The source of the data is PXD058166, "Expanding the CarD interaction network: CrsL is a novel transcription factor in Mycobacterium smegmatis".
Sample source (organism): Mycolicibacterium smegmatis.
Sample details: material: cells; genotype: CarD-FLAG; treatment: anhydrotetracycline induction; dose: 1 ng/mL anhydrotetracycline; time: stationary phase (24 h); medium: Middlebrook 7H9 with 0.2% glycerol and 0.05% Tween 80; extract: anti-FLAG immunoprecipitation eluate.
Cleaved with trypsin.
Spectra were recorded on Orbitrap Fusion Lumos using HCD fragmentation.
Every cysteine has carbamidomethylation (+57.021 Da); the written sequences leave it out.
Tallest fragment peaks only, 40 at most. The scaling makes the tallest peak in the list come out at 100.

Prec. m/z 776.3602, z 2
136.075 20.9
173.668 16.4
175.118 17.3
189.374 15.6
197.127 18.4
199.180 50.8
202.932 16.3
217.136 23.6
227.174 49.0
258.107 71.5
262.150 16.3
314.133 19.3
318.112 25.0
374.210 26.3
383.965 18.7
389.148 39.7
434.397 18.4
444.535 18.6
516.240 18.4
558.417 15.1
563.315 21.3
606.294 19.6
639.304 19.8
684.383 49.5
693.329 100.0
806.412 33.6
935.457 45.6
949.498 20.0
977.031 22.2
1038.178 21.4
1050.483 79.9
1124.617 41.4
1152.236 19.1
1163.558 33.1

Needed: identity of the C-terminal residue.
Arginine, written R.

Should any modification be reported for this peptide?
The answer is no.

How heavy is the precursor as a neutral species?
Result 1550.706 Da; calc: (m/z − 1.00728) × 2.

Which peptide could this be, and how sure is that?
AGEMLDELSTGWSR
Reliability: 99%

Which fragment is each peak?
175.118  y1
258.107  b3
262.150  y2
318.112  internal GEM
389.148  b4
606.294  y5
693.329  y6
806.412  y7
935.457  y8
1050.483  y9
1163.558  y10

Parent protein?
Acyltransferase plsB1 (MSMEI_4586, I7FQL6), residues 210 to 223.

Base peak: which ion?
The signal at m/z 693.329 corresponds to y6, namely the last 6 residues (STGWSR), charge 1+.